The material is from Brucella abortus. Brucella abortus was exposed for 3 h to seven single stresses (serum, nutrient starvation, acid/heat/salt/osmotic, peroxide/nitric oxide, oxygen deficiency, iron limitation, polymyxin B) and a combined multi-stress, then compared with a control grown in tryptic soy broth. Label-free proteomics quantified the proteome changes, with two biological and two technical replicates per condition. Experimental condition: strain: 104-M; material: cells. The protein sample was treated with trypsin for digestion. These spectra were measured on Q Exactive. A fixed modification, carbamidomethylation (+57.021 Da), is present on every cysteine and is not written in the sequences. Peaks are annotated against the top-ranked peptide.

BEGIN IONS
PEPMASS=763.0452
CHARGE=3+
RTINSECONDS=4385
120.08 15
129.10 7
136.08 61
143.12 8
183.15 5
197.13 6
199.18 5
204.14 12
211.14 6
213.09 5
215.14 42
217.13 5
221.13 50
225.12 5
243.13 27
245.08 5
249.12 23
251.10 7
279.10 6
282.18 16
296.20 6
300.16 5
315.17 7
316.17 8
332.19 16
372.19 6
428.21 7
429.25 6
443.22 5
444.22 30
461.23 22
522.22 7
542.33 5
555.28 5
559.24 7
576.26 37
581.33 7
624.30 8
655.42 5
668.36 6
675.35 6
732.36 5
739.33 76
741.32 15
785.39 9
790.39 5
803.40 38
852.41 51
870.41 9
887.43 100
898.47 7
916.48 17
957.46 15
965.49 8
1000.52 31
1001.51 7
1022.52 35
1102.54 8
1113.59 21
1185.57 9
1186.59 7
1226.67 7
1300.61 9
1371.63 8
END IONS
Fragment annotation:
- 120.08: immonium F
- 129.10: y1-H2O
- 136.08: immonium Y
- 183.15: internal PL-CO
- 204.14: y2
- 211.14: internal PL
- 213.09: internal DP
- 221.13: a2
- 245.08: internal DE
- 249.12: b2
- 251.10: internal DY-CO
- 279.10: internal DY
- 282.18: internal PLA
- 300.16: internal IAD
- 315.17: y3-NH3
- 332.19: y3
- 443.22: y4-H2O
- 444.22: y4-NH3
- 461.23: y4
- 522.22: b5
- 559.24: y5-NH3
- 576.26: y5
- 581.33: internal PLAIAD
- 732.36: b7
- 739.33: y6
- 785.39: b8-H2O
- 803.40: b8
- 852.41: y7
- 898.47: b9-H2O
- 916.48: b9
- 965.49: y8
- 1022.52: y9
- 1102.54: b11
- 1185.57: y10
- 1300.61: y11
- 1371.63: y12
Candidates, best first:
* TFTGDPLAIADYGLLYDEQGK - 0.99
PTMs: none
Matched intensity: 63%
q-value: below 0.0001
Observed mass: 2286.114 Da